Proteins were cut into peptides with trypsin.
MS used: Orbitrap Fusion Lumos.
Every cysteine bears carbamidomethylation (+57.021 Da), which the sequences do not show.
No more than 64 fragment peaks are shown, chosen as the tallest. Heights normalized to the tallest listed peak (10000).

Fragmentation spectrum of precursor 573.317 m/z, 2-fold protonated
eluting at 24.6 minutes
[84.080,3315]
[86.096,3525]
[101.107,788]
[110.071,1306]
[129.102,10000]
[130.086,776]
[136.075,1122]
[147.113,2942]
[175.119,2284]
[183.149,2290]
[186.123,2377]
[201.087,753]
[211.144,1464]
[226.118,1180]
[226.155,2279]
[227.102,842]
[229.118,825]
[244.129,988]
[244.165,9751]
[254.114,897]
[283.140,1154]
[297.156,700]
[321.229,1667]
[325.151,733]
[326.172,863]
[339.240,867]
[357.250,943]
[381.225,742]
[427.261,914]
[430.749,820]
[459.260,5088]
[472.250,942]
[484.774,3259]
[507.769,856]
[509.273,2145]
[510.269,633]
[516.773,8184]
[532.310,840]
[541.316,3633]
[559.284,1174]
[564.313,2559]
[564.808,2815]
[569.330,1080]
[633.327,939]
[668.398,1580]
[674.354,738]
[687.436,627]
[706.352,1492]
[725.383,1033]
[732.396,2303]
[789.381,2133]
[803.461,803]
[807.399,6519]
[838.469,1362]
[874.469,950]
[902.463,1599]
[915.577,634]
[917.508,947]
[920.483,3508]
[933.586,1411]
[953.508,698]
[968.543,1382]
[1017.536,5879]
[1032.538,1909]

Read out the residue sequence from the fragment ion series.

For the precursor at m/z 573.317 in charge state 2+, the neutral mass is 1144.619 Da.

y series, read from the C-terminus, starting from water plus a proton (19.018):
y1 147.113: +128.095 = K
y2 244.165: +97.052 = P
y3 357.250: +113.085 = L/I
y5 633.327: +276.077 = maybe E + M(+15.99); order not shown
y6 732.396: +99.069 = V
y8 917.508: +185.112 = maybe G + K; order not shown
y9 1032.538: +115.030 = D
The gap from the last y ion to the whole peptide (MH+) is 113.09, which corresponds to L/I

The b ladder begins at 1.007 (a proton) and is read from the N-terminus:
b2 229.118: +228.111 = maybe D + L/I, or E + V, or M + P; order not shown
b? 789.381: +560.263 = unidentified residues
b? 902.463: +113.082 = L/I
Beyond the last b ion, up to the whole peptide (MH+, less water): 225.15 = maybe K + P; order not shown

From these steps alone: LD[185.112]V[276.077]LPK. Read L as L or I.

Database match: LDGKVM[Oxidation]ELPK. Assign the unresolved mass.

- GK: calculated 185.116, observed 185.112
- M[Oxidation]E: calculated 276.078, observed 276.077
Its calculated mass is 1144.616 Da, and the precursor gives 1144.619.

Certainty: 0.99
Identified fragments: 84.080 [Imm-K-NH3], 86.096 [Imm-L/I], 101.107 [Imm-K], 129.102 [y1-H2O], 130.086 [y1-NH3], 147.113 [y1], 229.118 [b2], 244.165 [y2], 357.250 [y3], 427.261 [y8-CH4SO++], 430.749 [y7++], 459.260 [y8++], 484.774 [y9-CH4SO++], 507.769 [y9-H2O++], 516.773 [y9++], 541.316 [precursor-CH4SO++], 564.313 [precursor-H2O++], 569.330 [y5-CH4SO], 633.327 [y5], 668.398 [y6-CH4SO], 725.383 [b7-CH4SO], 732.396 [y6], 789.381 [b7], 838.469 [b8-CH4SO], 874.469 [a8], 902.463 [b8], 917.508 [y8], 968.543 [y9-CH4SO], 1032.538 [y9]
Likely also present: KPISFTPAER (2+, m/z 573.32): 175.119 [y1], 226.155 [b2], 339.240 [b3], 472.250 [y4], 807.399 [y7], 920.483 [y8], 1017.536 [y9]